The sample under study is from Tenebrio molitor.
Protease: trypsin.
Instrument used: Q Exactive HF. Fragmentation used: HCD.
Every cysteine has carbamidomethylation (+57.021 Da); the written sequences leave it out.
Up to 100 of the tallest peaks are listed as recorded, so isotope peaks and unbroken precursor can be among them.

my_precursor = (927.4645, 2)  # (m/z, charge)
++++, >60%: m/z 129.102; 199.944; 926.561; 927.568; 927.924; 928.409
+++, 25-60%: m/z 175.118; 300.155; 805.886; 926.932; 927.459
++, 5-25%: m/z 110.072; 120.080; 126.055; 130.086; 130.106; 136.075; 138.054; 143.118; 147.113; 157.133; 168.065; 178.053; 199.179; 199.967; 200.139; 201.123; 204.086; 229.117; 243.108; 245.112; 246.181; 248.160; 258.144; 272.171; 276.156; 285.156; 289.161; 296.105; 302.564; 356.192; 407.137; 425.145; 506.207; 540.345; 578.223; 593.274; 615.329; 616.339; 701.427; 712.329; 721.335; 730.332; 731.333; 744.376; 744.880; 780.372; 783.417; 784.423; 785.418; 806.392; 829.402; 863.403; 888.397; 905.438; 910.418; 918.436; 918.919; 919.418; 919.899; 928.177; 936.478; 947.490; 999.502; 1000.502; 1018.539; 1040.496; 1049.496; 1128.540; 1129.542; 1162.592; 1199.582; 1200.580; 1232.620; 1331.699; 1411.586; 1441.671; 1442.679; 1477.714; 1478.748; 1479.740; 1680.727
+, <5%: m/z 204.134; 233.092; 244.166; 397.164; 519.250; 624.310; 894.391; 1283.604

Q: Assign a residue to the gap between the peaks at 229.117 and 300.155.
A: Gap of 71.038 observed, consistent with residue mass 71.037 for alanine (A).

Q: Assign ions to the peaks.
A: imm. H = 110.072; y1-18 = 129.102; y1-17 = 130.086; y1-18 M+1 = 130.106; y1 = 147.113; a2 = 201.123; b2 = 229.117; y2 = 248.160; b3 = 300.155; int INQ = 356.192; y5 = 593.274; y6-18 = 712.329; y13^2 = 721.335; y6 = 730.332; y6 M+1 = 731.333; y7 = 829.402; precursor^2 = 927.459; y9 = 999.502; y9 M+1 = 1000.502; y10 = 1128.540; y10 M+1 = 1129.542; y11 = 1199.582; y11 M+1 = 1200.580; y13 = 1441.671; y13 M+1 = 1442.679; b14 = 1477.714

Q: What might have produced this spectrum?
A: VEAINQAEGIVHDTETK [99%]